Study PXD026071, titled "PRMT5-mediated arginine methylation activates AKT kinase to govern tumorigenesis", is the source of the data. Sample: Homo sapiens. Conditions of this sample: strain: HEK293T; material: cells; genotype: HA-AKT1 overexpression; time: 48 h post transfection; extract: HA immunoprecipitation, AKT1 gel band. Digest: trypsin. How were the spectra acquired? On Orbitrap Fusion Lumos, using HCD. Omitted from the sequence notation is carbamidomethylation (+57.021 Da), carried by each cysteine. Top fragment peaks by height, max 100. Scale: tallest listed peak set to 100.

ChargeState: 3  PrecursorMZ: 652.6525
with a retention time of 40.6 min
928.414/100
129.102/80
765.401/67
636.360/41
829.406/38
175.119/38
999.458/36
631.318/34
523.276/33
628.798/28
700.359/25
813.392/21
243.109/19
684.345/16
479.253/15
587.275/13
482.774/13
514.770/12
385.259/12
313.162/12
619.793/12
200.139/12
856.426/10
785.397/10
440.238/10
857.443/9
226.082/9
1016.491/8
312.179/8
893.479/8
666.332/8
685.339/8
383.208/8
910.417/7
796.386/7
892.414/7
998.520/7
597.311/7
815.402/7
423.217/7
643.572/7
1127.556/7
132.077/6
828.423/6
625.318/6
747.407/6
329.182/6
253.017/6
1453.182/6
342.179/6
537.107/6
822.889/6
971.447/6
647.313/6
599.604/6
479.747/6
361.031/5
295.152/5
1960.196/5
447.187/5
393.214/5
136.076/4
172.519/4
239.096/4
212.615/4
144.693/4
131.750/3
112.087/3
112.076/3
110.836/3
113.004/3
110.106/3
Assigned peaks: 175.119 y1 +R | 312.179 y2 +H | 440.238 y3 +Q | 587.275 y4 +M[Oxidation] | 700.359 y5 +I | 829.406 y6 +E | 479.253 y7²⁺ +K | 514.770 y8²⁺ +A | 313.162 b2 +[Formyl]-QR | 597.311 b6 | 684.345 b7 +S | 813.392 b8 +E | 928.414 b9 +D | 999.458 b10 +A | 1127.556 b11 +K | 628.798 b12²⁺ +E | 685.339 b13²⁺ +I | 822.889 b15²⁺ +M[Oxidation]Q | 423.217 y3-NH3 | 523.276 y4-CH4SO | 636.360 y5-CH4SO | 765.401 y6-CH4SO | 482.774 y8-CH4SO²⁺ | 295.152 b2-H2O | 666.332 b7-H2O | 910.417 b9-H2O | 619.793 b12-H2O²⁺ | 785.397 a8 | 631.318 prec-CH4SO³⁺ | 200.139 AK internal | 329.182 AKE internal | 112.087 immonium R-NH3
Call: [Formyl]-QRLGGGSEDAKEIM[Oxidation]QHR
Confidence: 90%
Calculated mass: 1954.9279 Da | Mass error: +4.0 ppm | Cleavages seen: 12 of 16 | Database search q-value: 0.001 | Protein match: RAC-alpha serine/threonine-protein kinase (AKT1, P31749) | Location: 390-406 | Protein's organism: Homo sapiens | Measured neutral mass: 1954.936 Da